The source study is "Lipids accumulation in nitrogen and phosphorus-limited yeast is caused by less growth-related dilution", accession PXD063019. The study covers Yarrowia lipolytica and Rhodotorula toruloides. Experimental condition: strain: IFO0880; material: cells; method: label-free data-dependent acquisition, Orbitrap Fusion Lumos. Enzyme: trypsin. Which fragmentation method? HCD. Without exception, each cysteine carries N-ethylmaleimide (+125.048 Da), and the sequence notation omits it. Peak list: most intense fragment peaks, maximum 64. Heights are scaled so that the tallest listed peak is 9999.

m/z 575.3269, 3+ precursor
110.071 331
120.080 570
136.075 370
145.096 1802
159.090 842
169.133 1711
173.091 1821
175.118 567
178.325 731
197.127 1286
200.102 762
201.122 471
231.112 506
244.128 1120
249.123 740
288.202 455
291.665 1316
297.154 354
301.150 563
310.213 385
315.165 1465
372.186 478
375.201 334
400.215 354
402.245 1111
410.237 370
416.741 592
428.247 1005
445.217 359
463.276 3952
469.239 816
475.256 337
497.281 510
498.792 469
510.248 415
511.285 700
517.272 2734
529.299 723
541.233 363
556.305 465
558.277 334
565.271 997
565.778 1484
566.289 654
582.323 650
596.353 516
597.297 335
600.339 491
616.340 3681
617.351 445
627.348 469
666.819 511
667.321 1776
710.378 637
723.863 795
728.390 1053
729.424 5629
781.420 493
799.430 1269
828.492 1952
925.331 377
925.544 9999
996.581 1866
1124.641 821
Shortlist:
1) TAAAITAQAPVLVDNLR, probability 99%
Error: -2.3 ppm
Explained intensity: 73%
Bond coverage: 15 of 16
Measured neutral mass: 1722.959 Da
Residues the ladder does not order: T1-A2
Fragment ions: 925.54 = y(8); 729.42 = y(6); 463.28 = y(8)++; 616.34 = y(5); 517.27 = y(4); 828.49 = y(7); 996.58 = y(9); 173.09 = b(2); 145.10 = a(2); 169.13 = int(PV-CO); 315.17 = b(4); 197.13 = int(PV); 799.43 = b(9); 244.13 = b(3); 402.25 = y(3); 728.39 = b(8); 428.25 = b(5); 1124.64 = y(10); 200.10 = int(AQ); 529.30 = b(6); 511.29 = b(6)-H2O; 582.32 = b(7)-H2O; 710.38 = b(8)-H2O; 175.12 = y(1); 301.15 = int(TAQ); 781.42 = b(9)-H2O; 600.34 = b(7); 372.19 = int(TAQA); 498.79 = y(9)++; 288.20 = y(2); 310.21 = int(PVL); 410.24 = b(5)-H2O; 297.15 = b(4)-H2O